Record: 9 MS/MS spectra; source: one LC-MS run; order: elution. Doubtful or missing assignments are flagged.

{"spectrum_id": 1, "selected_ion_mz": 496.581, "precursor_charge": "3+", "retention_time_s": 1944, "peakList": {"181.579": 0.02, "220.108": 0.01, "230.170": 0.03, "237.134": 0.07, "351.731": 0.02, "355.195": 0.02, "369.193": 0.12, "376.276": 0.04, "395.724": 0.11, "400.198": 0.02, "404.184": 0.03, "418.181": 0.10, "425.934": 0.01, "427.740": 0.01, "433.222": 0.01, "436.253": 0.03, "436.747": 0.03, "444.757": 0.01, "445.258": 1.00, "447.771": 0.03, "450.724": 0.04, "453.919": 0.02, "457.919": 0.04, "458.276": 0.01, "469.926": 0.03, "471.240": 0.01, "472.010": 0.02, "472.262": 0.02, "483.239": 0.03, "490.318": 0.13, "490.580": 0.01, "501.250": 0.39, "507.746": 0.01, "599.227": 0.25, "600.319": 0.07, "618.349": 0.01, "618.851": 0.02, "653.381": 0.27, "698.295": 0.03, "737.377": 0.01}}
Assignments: 376.276 y1 +K[+229.1629] | 490.318 y2 +N | 653.381 y3 +Y | 395.724 y4^2+ +H | 445.258 y5^2+ +V | 599.227 b3 +[+229.1629]-S[+79.9663]SD | 698.295 b4 +V | 418.181 b5^2+ +H | 436.747 y5-NH3^2+ | 501.250 b3-H3PO4 | 600.319 b4-H3PO4 | 737.377 b5-H3PO4 | 369.193 b5-H3PO4^2+ | 450.724 b6-H3PO4^2+ | 507.746 b7-H3PO4^2+ | 490.580 p-H2O^3+ | 237.134 internal-VH | 400.198 internal-VHY | 230.170 whole tag
Putative peptide: [+229.1629]-S[+79.9663]SDVHYNK[+229.1629]
Conf.: moderate
Also possible: [+229.1629]-SS[+79.9663]DVHYNK[+229.1629] (very low)

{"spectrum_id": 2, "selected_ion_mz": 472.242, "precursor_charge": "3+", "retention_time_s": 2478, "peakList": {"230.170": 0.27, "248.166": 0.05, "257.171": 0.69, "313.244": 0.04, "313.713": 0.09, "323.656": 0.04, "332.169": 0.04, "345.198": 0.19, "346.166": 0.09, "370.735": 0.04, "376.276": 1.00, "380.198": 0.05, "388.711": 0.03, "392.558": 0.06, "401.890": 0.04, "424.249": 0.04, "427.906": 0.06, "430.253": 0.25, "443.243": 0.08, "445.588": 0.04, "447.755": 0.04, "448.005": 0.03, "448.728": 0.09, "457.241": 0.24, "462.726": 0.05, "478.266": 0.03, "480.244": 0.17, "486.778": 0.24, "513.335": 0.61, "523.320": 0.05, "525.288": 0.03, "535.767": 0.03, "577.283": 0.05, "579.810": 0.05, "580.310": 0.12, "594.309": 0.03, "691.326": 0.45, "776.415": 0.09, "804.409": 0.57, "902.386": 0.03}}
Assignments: 376.276 y1 +K[+229.1629] | 513.335 y2 +H | 257.171 y2^2+ | 313.713 y3^2+ +I | 370.735 y4^2+ +N | 535.767 y6^2+ +YS[+79.9663] | 345.198 b1 +[+229.1629]-D | 902.386 b5 | 486.778 y6-H3PO4^2+ | 577.283 b3-H3PO4 | 691.326 b4-H3PO4 | 804.409 b5-H3PO4 | 230.170 whole tag
Putative peptide: [+229.1629]-DYS[+79.9663]NIHK[+229.1629]
Conf.: very high
Elemental formula: C54[13C]8H98N13[15N]2O20P
Intensity explained: 69%
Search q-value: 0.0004

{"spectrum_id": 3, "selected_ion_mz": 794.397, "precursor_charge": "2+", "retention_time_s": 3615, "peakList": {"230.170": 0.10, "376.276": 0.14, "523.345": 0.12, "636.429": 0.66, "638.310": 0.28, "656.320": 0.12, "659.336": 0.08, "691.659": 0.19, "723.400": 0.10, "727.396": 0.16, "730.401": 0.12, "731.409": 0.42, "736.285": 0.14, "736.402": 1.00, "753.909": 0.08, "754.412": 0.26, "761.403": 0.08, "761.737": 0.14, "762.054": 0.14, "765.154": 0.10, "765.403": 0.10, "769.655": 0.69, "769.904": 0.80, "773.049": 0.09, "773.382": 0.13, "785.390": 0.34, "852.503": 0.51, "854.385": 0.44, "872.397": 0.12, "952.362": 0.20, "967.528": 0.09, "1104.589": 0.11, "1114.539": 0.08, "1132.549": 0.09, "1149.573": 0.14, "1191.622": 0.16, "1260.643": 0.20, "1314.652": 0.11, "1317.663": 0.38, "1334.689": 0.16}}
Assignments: 376.276 y1 +K[+229.1629] | 523.345 y2 +F | 636.429 y3 +L | 852.503 y5 +TD | 967.528 y6 +D | 1104.589 y7 +H | 1191.622 y8 +S | 736.285 b4 | 952.362 b6 +TD | 638.310 b4-H3PO4 | 854.385 b6-H3PO4 | 1114.539 b8-H3PO4 | 785.390 p-H2O^2+ | 230.170 whole tag
Putative peptide: [+229.1629]-S[+79.9663]SHDTDLFK[+229.1629]
Conf.: high
Also possible: [+229.1629]-SS[+79.9663]HDTDLFK[+229.1629] (very low)
Elemental formula: C61[13C]8H109N14[15N]2O24P
Intensity explained: 36%
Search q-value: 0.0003

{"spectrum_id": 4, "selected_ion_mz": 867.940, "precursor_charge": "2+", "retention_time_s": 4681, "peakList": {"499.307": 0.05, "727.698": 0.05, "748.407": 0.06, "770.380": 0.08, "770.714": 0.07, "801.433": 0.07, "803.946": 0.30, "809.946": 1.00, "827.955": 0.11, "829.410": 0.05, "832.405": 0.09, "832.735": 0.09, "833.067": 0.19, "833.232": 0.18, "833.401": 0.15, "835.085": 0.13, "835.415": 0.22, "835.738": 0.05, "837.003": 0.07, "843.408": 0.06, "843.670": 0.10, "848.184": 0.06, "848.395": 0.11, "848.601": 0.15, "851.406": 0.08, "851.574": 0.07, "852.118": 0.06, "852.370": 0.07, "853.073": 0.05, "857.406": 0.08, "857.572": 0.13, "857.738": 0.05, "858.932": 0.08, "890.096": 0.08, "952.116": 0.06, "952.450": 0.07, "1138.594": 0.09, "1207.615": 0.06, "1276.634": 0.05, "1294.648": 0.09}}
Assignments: 748.407 y4 | 1138.594 y7 +NYI | 1207.615 y8-H3PO4 | 1294.648 y9-H3PO4 | 499.307 b3-H3PO4 | 858.932 p-H2O^2+
Putative peptide: [+229.1629]-ISS[+79.9663]NYINEEK[+229.1629]
Conf.: moderate
Also possible: [+229.1629]-IS[+79.9663]SNYINEEK[+229.1629] (very low)

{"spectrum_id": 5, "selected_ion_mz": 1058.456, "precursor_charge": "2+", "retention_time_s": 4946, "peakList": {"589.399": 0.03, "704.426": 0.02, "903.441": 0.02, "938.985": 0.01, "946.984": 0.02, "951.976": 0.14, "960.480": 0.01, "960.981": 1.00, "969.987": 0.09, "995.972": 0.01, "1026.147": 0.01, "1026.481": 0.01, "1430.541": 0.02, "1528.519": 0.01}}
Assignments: 589.399 y3 +GRK[+229.1629] | 704.426 y4 +D | 903.441 b6-H3PO4
Putative peptide: [+229.1629]-NLFS[+79.9663]DDES[+79.9663]DDGRK[+229.1629]
Conf.: high
Elemental formula: C76[13C]8H134N20[15N]2O37P2
Intensity explained: 4%
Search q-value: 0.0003

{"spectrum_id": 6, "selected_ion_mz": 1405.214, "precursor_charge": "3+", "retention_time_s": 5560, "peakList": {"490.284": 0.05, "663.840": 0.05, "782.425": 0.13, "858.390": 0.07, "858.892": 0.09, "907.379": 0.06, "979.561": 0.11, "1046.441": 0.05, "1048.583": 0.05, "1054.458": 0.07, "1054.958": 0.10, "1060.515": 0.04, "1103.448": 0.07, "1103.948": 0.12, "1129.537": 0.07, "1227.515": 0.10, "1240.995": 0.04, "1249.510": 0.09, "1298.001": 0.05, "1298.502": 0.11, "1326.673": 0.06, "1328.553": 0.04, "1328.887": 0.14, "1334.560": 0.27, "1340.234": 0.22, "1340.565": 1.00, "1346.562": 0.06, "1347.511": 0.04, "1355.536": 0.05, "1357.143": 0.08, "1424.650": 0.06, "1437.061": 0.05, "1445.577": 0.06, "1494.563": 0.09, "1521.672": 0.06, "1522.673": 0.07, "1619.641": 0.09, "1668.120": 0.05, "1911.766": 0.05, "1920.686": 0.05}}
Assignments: 782.425 y4 | 1060.515 y6 +YD | 1227.515 y7 +S[+79.9663] | 1619.641 y10 +NYD | 979.561 b4 | 490.284 b4^2+ | 1424.650 b7 +S[+79.9663]YD | 907.379 b10^2+ +NC[+57.0215]D | 1103.448 b13^2+ +NYD | 1298.001 b16^2+ +NC[+57.0215]D | 1048.583 b5-H3PO4 | 1129.537 b5-NH3 | 1326.673 b7-H3PO4 | 663.840 b7-H3PO4^2+ | 1521.672 b8-NH3 | 858.390 b10-H3PO4^2+ | 1054.458 b13-H3PO4^2+ | 858.892 b10-H3PO4^2+ isotope | 1054.958 b13-H3PO4^2+ isotope | 1103.948 b13^2+ isotope | 1298.502 b16^2+ isotope | 1522.673 b8-NH3 isotope
Putative peptide: [+229.1629]-K[+229.1629]NYDS[+79.9663]YDNC[+57.0215]DNYDNC[+57.0215]DNYDS[+79.9663]YDNYEK[+229.1629]
Conf.: high
Elemental formula: C163[13C]12H246N39[15N]3O71P2S2
Intensity explained: 41%
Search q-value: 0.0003

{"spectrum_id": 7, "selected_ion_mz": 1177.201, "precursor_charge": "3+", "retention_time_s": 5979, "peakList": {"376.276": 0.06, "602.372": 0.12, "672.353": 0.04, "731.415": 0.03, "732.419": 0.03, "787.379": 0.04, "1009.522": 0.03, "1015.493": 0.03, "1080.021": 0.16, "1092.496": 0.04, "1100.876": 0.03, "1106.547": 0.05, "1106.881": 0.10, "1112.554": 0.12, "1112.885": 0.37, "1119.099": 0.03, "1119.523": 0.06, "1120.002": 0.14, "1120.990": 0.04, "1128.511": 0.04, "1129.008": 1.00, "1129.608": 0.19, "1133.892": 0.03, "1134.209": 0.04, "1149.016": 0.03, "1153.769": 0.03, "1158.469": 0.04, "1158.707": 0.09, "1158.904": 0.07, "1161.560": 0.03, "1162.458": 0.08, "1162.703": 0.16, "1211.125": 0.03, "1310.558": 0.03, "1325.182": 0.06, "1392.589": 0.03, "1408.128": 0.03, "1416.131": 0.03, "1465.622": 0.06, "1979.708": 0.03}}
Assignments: 376.276 y1 +K[+229.1629] | 602.372 y3 +PE | 731.415 y4 +E
Putative peptide: [+229.1629]-K[+229.1629]ILS[+79.9663]DSDS[+79.9663]EDNNNNDIENYEPEK[+229.1629]
Conf.: very low
Also possible: [+229.1629]-K[+229.1629]ILSDS[+79.9663]DS[+79.9663]EDNNNNDIENYEPEK[+229.1629] (very low); [+229.1629]-K[+229.1629]ILS[+79.9663]DS[+79.9663]DSEDNNNNDIENYEPEK[+229.1629] (very low)

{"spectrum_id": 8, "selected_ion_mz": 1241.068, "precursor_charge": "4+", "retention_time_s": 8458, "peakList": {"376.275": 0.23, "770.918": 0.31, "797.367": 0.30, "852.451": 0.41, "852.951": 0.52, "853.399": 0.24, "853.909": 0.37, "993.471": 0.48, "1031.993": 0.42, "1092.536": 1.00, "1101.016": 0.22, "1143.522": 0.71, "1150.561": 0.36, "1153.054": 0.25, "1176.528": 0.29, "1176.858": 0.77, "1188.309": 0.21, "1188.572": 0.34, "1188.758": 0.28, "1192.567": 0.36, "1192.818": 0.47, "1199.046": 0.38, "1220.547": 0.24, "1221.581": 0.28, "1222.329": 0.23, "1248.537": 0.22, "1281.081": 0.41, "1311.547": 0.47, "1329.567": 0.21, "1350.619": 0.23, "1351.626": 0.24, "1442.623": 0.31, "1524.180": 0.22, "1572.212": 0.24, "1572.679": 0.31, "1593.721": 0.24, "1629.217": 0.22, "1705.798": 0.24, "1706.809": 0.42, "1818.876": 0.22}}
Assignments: 376.275 y1 +K[+229.1629] | 770.918 y10^2+ | 852.451 y11^2+ +Y | 1329.567 y18^2+ | 1442.623 y32^3+ | 993.471 b6 | 1092.536 b7 +V | 1221.581 b8 +E | 1350.619 b9 +E | 1705.798 b12 +NQI | 1818.876 b13 +L | 1199.046 y17-H3PO4^2+ | 852.951 y11^2+ isotope | 1351.626 b9 isotope | 1706.809 b12 isotope
Putative peptide: [+229.1629]-YQDEDIVEENQILNEELYS[+79.9663]QDS[+79.9663]DVYNDEFSTGGK[+229.1629]K[+229.1629]
Conf.: moderate

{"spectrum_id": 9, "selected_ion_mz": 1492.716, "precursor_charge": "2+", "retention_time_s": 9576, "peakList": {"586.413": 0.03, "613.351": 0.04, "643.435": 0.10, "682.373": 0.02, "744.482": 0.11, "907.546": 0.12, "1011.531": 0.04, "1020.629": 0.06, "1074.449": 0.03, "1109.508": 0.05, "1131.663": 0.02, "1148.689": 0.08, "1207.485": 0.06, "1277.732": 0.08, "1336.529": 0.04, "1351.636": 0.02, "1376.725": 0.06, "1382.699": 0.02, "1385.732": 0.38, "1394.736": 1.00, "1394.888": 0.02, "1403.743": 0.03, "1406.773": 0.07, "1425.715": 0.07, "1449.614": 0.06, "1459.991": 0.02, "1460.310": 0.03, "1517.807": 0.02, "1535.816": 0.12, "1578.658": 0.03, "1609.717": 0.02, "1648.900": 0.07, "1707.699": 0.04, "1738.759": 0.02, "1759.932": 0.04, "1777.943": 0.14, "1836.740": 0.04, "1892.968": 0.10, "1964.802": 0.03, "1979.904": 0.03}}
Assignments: 586.413 y3 +PLK[+229.1629] | 643.435 y4 +G | 744.482 y5 +T | 907.546 y6 +Y | 1020.629 y7 +L | 1148.689 y8 +Q | 1277.732 y9 +E | 1406.773 y10 +E | 1535.816 y11 +E | 1648.900 y12 +I | 1777.943 y13 +E | 1892.968 y14 +D | 1207.485 b8 | 1336.529 b9 +E | 1449.614 b10 +I | 1578.658 b11 +E | 1707.699 b12 +E | 1836.740 b13 +E | 1964.802 b14 +Q | 1131.663 y8-NH3 | 1517.807 y11-H2O | 1759.932 y13-H2O | 613.351 b4-H3PO4 | 1074.449 b7-H2O | 1109.508 b8-H3PO4 | 1351.636 b10-H3PO4 | 1609.717 b12-H3PO4 | 1738.759 b13-H3PO4 | 1979.904 b15-H3PO4
Putative peptide: [+229.1629]-ISNS[+79.9663]S[+79.9663]TIDEIEEEQLYTGPLK[+229.1629]
Conf.: low
Also possible: [+229.1629]-IS[+79.9663]NSS[+79.9663]TIDEIEEEQLYTGPLK[+229.1629] (very low)

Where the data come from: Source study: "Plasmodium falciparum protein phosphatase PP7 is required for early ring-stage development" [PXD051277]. The sample analysed here came from Plasmodium falciparum 3D7. Conditions of this sample: strain: 3D7 DiCre PP7-HA:loxP; material: schizonts (saponin-lysed parasite pellet); medium: RPMI 1640 with Albumax II in human erythrocytes; extract: SMOAC phosphopeptide enrichment, basic reversed-phase fractionation; tmt channels: vehicle (DMSO) vs rapamycin-induced PP7 disruption, 5 each; fraction: fraction 4. The peptides result from digestion with trypsin. MS2 spectra: CID, acquired on Orbitrap Eclipse.